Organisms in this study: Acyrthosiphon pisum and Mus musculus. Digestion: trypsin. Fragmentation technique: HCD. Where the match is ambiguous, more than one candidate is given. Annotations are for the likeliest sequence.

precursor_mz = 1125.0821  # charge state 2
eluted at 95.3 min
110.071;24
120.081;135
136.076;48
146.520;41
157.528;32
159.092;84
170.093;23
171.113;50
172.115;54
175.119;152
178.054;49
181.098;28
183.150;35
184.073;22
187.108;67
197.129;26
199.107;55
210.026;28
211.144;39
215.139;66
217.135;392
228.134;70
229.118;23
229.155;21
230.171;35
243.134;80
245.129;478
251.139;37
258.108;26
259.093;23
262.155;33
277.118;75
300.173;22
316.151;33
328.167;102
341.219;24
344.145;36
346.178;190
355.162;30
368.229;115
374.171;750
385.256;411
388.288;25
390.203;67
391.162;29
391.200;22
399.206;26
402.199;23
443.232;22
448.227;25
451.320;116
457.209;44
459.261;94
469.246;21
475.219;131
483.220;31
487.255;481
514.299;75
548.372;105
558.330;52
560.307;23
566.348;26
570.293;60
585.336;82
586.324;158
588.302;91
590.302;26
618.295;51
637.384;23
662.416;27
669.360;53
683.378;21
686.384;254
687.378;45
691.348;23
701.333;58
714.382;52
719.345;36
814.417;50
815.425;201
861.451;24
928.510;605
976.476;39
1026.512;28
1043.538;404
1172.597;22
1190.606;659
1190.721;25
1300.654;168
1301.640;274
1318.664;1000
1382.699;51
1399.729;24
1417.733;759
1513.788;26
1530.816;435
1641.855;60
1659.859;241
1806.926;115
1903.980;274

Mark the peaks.
175.12 [y1]; 385.26 [y3]; 514.30 [y4]; 585.34 [y5]; 686.38 [y6]; 815.43 [y7]; 928.51 [y8]; 1043.54 [y9]; 1190.61 [y10]; 1318.66 [y11]; 1417.73 [y12]; 1530.82 [y13]; 1659.86 [y14]; 1806.93 [y15]; 1903.98 [y16]; 245.13 [b2]; 346.18 [b3]; 443.23 [b4]; 590.30 [b5]; 719.35 [b6]; 368.23 [y3-17]; 669.36 [y6-17]; 1026.51 [y9-17]; 1172.60 [y10-18]; 1300.65 [y11-18]; 1301.64 [y11-17]; 1399.73 [y12-18]; 1513.79 [y13-17]; 1641.86 [y14-18]; 328.17 [b3-18]; 701.33 [b6-18]; 814.42 [b7-18]; 217.14 [a2]; 691.35 [a6]; 171.11 [internal-TP-28]; 181.10 [internal-TP-18]; 183.15 [internal-PL-28]; 197.13 [internal-LT-18]; 199.11 [internal-TP]; 211.14 [internal-PL]; 215.14 [internal-LT]; 228.13 [internal-VQ]; 229.12 [internal-DI]; 243.13 [internal-EL]; 277.12 [internal-FE]; 341.22 [internal-LVQ]; 374.17 [internal-PFE]; 390.20 [internal-FEL]; 391.16 [internal-QFD]; 459.26 [internal-LTPF]; 475.22 [internal-TPFE]; 487.26 [internal-PFEL]; 586.32 [internal-PFELV]; 714.38 [internal-PFELVQ]; 120.08 [immonium F]

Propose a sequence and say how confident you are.
MLTPFELVQFDIETAEPLR (confidence 0.99)

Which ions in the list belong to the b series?
b2, b3, b4, b5 and b6.